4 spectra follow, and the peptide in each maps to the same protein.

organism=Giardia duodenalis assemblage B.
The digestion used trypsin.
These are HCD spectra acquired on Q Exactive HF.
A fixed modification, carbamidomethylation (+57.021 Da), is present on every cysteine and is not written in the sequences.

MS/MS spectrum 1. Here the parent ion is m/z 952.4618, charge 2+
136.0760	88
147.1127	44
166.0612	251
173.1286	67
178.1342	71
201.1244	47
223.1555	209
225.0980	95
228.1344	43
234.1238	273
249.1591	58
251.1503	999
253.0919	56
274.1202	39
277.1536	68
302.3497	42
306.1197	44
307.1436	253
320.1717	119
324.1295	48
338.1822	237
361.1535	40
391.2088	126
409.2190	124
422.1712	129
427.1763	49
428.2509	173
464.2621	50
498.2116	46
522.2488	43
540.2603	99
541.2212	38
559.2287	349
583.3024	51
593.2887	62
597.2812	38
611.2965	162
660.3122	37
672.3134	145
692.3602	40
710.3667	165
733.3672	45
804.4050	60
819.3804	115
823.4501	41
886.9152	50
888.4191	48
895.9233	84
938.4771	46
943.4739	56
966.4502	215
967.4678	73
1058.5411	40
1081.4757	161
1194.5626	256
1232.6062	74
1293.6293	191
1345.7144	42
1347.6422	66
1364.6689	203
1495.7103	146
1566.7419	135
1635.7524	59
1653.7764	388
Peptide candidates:
1) LHSAMAVLDFFLHDCK - confident, 99%
Interpreted peaks:
y1: 147.11
y2: 307.14
y3: 422.17
y4: 559.23
y5: 672.31
y6: 819.38
y7: 966.45
y8: 1081.48
y9: 1194.56
y10: 1293.63
y11: 1364.67
y12: 1495.71
y13: 1566.74
y14: 1653.78
y15^2+: 895.92
b2: 251.15
b3: 338.18
b4: 409.22
b5: 540.26
b6: 611.30
b7: 710.37
b8: 823.45
b9: 938.48
b11: 1232.61
y4-H2O: 541.22
y11-NH3: 1347.64
y14-H2O: 1635.75
y15-H2O^2+: 886.92
b3-H2O: 320.17
b4-H2O: 391.21
b5-H2O: 522.25
b6-H2O: 593.29
b7-H2O: 692.36
a2: 223.16
a6: 583.30
int(HS): 225.10
int(HD): 253.09
int(AMA): 274.12
int(SAMA): 361.15
int(HSAM): 427.18

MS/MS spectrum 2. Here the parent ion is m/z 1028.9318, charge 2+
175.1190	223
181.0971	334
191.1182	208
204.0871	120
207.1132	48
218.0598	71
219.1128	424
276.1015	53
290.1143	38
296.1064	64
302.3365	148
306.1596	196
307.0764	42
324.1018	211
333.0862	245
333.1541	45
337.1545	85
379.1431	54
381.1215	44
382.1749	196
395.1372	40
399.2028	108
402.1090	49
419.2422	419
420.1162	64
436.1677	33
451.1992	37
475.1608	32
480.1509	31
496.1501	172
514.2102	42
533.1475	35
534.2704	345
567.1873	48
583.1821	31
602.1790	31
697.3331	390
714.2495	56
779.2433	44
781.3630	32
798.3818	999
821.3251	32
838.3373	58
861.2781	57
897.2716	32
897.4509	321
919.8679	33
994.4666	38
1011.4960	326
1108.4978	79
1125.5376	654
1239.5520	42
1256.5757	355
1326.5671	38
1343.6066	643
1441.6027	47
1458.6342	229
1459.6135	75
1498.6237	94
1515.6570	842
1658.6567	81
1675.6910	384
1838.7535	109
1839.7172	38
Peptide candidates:
1) FAYCGDSMNNVTYDLMR - confident, 99%
Interpreted peaks:
y1: 175.12
y2: 306.16
y3: 419.24
y4: 534.27
y5: 697.33
y6: 798.38
y7: 897.45
y8: 1011.50
y9: 1125.54
y10: 1256.58
y11: 1343.61
y12: 1458.63
y13: 1515.66
y14: 1675.69
y15: 1838.75
b2: 219.11
b3: 382.17
b6: 714.25
y8-NH3: 994.47
y10-NH3: 1239.55
y12-NH3: 1441.60
y13-NH3: 1498.62
y14-NH3: 1658.66
a2: 191.12
int(CG): 218.06
int(YC-CO): 296.11
int(YC): 324.10
int(CGD): 333.09
int(YCG): 381.12
int(AYC): 395.14
int(CGDS): 420.12
int(YCGD): 496.15

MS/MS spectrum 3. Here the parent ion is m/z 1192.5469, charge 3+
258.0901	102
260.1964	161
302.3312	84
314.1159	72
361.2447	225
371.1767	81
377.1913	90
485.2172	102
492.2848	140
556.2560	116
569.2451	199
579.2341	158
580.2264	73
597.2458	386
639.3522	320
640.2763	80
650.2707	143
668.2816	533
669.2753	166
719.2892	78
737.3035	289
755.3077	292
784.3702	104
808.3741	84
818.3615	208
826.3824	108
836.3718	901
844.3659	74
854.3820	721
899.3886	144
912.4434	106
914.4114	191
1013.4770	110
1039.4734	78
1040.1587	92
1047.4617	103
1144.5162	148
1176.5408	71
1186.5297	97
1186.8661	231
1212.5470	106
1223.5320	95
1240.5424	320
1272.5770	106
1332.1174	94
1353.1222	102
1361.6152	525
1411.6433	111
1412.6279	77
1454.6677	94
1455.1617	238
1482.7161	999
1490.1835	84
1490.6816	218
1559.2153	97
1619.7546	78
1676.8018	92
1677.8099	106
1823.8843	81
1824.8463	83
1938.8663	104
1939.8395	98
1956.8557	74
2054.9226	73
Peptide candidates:
1) EMAQHASVPCINALDDFGHPLQMVCDFMTIK - confident, 99%
Interpreted peaks:
y2: 260.20
y3: 361.24
y4: 492.28
y5: 639.35
y7: 914.41
y8: 1013.48
y9: 1144.52
y10: 1272.58
y12: 1482.72
y13: 1619.75
y14: 1676.80
y15: 1823.88
y15^2+: 912.44
y16: 1938.87
y20^2+: 1176.54
y23^2+: 1361.62
y25^2+: 1454.67
y26^2+: 1490.18
b5: 597.25
b6: 668.28
b7: 755.31
b8: 854.38
b18: 1956.86
b19^2+: 1047.46
b25^2+: 1411.64
y23-NH3^2+: 1353.12
b3-H2O: 314.12
b5-H2O: 579.23
b5-NH3: 580.23
b6-H2O: 650.27
b7-H2O: 737.30
b8-H2O: 836.37
b18-NH3: 1939.84
a5: 569.25
a8: 826.38
p-H2O^3+: 1186.53
p-NH3^3+: 1186.87
int(PC): 258.09
int(PCI): 371.18
int(PCIN): 485.22
int(PCINA): 556.26
y25^2+ M+1: 1455.16
y26^2+ M+1: 1490.68
y14 M+1: 1677.81

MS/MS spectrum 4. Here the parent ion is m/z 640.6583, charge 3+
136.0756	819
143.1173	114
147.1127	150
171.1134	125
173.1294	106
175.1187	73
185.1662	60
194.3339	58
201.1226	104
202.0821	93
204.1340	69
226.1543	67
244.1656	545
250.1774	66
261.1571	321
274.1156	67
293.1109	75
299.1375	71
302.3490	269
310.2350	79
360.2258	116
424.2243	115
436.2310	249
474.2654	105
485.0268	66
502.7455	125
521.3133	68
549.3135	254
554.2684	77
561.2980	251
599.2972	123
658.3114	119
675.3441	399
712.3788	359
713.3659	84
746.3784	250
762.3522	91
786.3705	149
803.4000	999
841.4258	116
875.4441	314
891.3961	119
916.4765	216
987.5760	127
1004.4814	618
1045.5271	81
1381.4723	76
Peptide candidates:
1) LGGHAIYYELGANSNVGGK - confident, 99%
Interpreted peaks:
y1: 147.11
y2: 204.13
y3: 261.16
y4: 360.23
y5: 474.27
y6: 561.30
y7: 675.34
y8: 746.38
y9: 803.40
y10: 916.48
y11: 1045.53
b2: 171.11
b5: 436.23
b6: 549.31
b7: 712.38
b8: 875.44
b9: 1004.48
b9^2+: 502.75
y7-NH3: 658.31
y9-NH3: 786.37
a2: 143.12
int(NS): 202.08
int(YE): 293.11
Imm-Y: 136.08

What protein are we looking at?
ornithine carbamoyltransferase (QR46_4600, A0A132NMX2).

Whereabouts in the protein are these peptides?
LGGHAIYYELGANSNVGGK (86-104), EMAQHASVPCINALDDFGHPLQMVCDFMTIK (133-163), FAYCGDSMNNVTYDLMR (181-197), LHSAMAVLDFFLHDCK (328-343).

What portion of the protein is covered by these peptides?
Covered residues: 83/345 (24%).